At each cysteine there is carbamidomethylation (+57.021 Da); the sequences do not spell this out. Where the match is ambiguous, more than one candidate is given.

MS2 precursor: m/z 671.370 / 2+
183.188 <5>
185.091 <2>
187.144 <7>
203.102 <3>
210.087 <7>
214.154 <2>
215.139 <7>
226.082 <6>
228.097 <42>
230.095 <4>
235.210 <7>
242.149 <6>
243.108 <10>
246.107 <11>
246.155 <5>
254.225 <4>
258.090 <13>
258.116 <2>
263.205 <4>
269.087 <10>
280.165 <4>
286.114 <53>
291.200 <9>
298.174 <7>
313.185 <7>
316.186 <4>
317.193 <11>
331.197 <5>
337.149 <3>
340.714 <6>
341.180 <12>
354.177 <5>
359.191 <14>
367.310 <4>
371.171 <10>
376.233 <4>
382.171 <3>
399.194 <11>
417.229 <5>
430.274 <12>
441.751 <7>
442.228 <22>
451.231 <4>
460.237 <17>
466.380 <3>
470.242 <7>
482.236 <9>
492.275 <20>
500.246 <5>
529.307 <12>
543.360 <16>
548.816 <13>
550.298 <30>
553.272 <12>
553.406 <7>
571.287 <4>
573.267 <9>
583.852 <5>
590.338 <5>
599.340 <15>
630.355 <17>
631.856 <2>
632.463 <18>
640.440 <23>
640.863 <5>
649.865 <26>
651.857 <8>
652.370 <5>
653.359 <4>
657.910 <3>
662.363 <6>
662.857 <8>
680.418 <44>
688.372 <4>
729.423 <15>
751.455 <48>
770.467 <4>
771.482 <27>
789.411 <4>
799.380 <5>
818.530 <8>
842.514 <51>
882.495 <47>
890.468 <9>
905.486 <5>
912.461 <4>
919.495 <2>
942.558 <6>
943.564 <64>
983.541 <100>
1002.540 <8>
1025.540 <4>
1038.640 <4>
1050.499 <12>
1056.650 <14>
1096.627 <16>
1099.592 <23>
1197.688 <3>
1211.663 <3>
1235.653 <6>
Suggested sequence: [Carbamyl]-TTITMAHLLAAR [almost certain, 99%]
Mods: carbamylation on the N-terminus; Molecular formula: C57H100N18O17S; Calculated monoisotopic mass: 1340.7235 Da; Share of listed intensity explained: 45%; From protein: Protein FAM98B (FAM98B, Q52LJ0); Residues: 264-275; Measured neutral mass: 1340.725 Da; Residues the ladder does not order: A11-R12
Labelled peaks: [(187.144, "internal TI-CO"), (215.139, "internal TI"), (228.097, "b2-H2O+"), (246.107, "b2+"), (246.155, "y2+"), (298.174, "internal TIT-H2O"), (316.186, "internal TIT"), (317.193, "y3+"), (331.197, "a3+"), (340.714, "y6++"), (341.180, "b3-H2O+"), (359.191, "b3+"), (376.233, "y7++"), (430.274, "y4+"), (441.751, "y8++"), (442.228, "b4-H2O+"), (460.237, "b4+"), (492.275, "y9++"), (543.360, "y5+"), (548.816, "y10++"), (573.267, "b5-H2O+"), (590.338, "y11-H2O++"), (599.340, "y11++"), (662.363, "precursor-H2O++"), (662.857, "precursor-NH3++"), (680.418, "y6+"), (751.455, "y7+"), (799.380, "b7+"), (882.495, "y8+"), (912.461, "b8+"), (983.541, "y9+"), (1025.540, "b9+"), (1096.627, "y10+")]

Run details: The sample analysed here came from Homo sapiens. The sample: strain: BT-474; material: cultured breast cancer cells; extract: full proteome, hydrophilic strong anion exchange fractionation; fraction: 1. enzyme=trypsin. Peptides were fragmented with HCD.